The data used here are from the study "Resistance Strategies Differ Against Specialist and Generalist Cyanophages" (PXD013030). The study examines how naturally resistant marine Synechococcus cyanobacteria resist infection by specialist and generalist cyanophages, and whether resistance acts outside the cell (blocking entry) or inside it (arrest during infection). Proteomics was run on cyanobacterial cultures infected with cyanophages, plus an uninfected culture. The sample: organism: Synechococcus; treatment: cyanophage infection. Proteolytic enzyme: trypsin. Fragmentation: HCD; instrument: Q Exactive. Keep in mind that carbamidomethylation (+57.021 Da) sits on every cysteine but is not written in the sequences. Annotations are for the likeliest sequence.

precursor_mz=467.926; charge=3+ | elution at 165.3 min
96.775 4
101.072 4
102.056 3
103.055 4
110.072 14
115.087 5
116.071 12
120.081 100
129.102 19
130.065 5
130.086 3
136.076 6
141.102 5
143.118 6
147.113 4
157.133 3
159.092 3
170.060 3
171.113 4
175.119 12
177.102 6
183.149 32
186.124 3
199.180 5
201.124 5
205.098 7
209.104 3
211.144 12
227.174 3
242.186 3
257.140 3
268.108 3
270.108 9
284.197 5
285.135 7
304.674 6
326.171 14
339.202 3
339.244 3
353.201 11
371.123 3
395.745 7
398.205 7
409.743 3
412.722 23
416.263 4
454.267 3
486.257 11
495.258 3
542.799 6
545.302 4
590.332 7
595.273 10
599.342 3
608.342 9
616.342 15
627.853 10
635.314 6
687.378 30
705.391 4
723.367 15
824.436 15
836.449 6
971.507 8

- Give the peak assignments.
  y1 +R = 175.12, y3 +LQ = 416.26, y4 +E = 545.30, y5 +A = 616.34, y6 +A = 687.38, y7 +H = 824.44, y7++ = 412.72, y8 +F = 971.51, y8++ = 486.26, y9++ +I = 542.80, y10++ +L = 599.34, y11++ +G = 627.85, b2 +FG = 205.10, y10-H2O++ = 590.33, a2 = 177.10, int. GL-CO = 143.12, int. GL = 171.11, int. LI-CO = 199.18, int. HA = 209.10, int. LI = 227.17, int. FH-CO = 257.14, int. GLI = 284.20, int. FH = 285.14, imm. Q = 101.07, imm. E = 102.06, imm. H = 110.07, imm. F = 120.08

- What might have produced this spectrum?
    FGLIFHAAELQR (99%)

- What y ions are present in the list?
  y1, y3, y4, y5, y6, y7, y8, y9, y10 and y11.